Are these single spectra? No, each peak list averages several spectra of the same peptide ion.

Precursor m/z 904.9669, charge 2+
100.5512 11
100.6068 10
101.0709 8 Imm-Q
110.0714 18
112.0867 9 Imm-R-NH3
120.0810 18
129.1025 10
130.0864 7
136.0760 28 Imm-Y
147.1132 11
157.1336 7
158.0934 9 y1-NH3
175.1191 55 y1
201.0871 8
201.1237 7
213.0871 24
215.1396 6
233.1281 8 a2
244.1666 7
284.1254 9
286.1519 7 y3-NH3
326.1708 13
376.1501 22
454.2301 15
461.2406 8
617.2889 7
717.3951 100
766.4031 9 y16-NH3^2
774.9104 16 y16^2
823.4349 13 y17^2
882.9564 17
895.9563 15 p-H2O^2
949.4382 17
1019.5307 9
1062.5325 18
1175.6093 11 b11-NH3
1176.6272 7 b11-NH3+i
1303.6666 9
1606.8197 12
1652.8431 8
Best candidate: YPDLQIIGGNVATAAGAR plus a sodium ion in place of a proton (+21.982 Da), site not determined (prob. 60%)

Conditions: This sample is of Escherichia coli origin. Ion dissociation was performed by HCD.